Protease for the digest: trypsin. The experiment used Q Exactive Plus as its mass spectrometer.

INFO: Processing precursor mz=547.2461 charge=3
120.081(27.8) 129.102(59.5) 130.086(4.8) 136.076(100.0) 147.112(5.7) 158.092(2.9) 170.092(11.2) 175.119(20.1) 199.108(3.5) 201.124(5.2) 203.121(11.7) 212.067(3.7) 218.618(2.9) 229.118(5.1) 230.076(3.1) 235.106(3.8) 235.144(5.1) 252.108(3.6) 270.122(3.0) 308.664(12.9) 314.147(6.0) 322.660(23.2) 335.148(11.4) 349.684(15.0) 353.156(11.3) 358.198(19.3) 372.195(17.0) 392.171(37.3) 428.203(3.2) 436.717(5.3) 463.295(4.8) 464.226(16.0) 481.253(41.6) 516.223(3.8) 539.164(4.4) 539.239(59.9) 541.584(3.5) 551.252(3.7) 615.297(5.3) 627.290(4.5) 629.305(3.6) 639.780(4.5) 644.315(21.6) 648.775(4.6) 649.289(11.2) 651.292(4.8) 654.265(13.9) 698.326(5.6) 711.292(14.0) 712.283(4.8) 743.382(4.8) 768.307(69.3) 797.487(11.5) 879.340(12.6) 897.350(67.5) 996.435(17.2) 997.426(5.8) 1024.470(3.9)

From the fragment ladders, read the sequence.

The precursor, m/z 547.2461 with charge state 3+, has neutral mass 1638.716 Da.

y-ion ladder, read starting at the C-terminus, from H2O plus a proton (19.018):
y1 175.119: +156.101 = R
y2 335.148: +160.029 = C(+57.02)
y3 392.171: +57.023 = G
y4 539.239: +147.068 = F
y5 654.265: +115.026 = D
y6 711.292: +57.027 = G
y7 768.307: +57.015 = G
y8 897.350: +129.043 = E
Remaining mass between the last y ion and MH+: 742.37 = a gap, not read here

From the N-terminus, the b series, with one proton (1.007) as its origin:
b? 481.253: +480.246 = a gap, not read here
b? 644.315: +163.062 = Y
b? 743.382: +99.067 = V

So far the sequence reads [480.246 Da]YVEGGDFGC(+57.02)R, with masses in place of the unread parts.

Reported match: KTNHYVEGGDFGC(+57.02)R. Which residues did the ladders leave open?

480.246 Da is KTNH, whose residues add up to 480.244.
Calculated mass 1638.721 Da; observed 1638.716 Da.

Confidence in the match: 99%
Fragment assignments: {"y1 +R": 175.119, "y2 +C(+57.02)": 335.148, "y3 +G": 392.171, "y4 +F": 539.239, "y4++": 270.122, "y5 +D": 654.265, "y6 +G": 711.292, "y7 +G": 768.307, "y8 +E": 897.350, "y11++ +HYV": 648.775, "b4": 481.253, "b5 +Y": 644.315, "b5++": 322.660, "b6 +V": 743.382, "b6++": 372.195, "b7++ +E": 436.717, "b10++ +GGD": 551.252, "y1-NH3": 158.092, "y8-H2O": 879.340, "b4-NH3": 464.226, "b5-NH3": 627.290, "b5-NH3++": 314.147, "b7-NH3++": 428.203, "int. VE-CO": 201.124, "int. VE": 229.118, "int. GGD": 230.076, "int. NH": 252.108, "int. TNH": 353.156, "int. TNHY": 516.223, "imm F": 120.081, "imm Y": 136.076}